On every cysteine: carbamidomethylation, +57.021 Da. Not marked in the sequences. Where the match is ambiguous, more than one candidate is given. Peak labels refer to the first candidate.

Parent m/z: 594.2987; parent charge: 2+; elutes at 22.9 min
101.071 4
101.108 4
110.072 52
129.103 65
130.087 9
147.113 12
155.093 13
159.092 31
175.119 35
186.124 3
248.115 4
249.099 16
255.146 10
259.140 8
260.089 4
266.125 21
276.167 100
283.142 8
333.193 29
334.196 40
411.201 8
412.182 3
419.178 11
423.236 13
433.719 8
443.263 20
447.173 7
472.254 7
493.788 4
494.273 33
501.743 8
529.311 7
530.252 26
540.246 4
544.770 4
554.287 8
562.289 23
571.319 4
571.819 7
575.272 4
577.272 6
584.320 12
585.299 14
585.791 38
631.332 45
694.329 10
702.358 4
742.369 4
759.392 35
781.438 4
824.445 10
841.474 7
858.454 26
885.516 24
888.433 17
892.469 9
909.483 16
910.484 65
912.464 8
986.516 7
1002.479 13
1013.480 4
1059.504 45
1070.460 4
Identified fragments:
- 175.12: y(1)
- 276.17: y(2)
- 423.24: y(3)
- 494.27: y(4)
- 631.33: y(5)
- 759.39: y(6)
- 888.43: y(7)
- 1002.48: y(8)
- 501.74: y(8)^2
- 1059.50: y(9)
- 530.25: y(9)^2
- 186.12: b(2)
- 694.33: b(6)
- 1013.48: b(9)
- 259.14: y(2)-NH3
- 742.37: y(6)-NH3
- 283.14: b(3)-NH3
- 411.20: b(4)-H2O
- 412.18: b(4)-NH3
- 540.25: b(5)-NH3
- 101.11: a(1)
- 585.30: precursor-H2O^2
- 585.79: precursor-NH3^2
- 266.13: int(QH)
- 101.07: immonium Q
- 110.07: immonium H
Candidate peptides:
1. KGNEQHAFTR (prob. 99%)
Modified residues: none; Elemental formula: C50H78N18O16; Monoisotopic mass: 1186.5843 Da; Cleavages seen: 9 of 9; Species: Homo sapiens; Order taken from the database: none

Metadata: Sample origin: Homo sapiens. Sample details: material: cell line; strain: PEO1. Digestion of the proteins employed trypsin. Method used for fragmentation: HCD.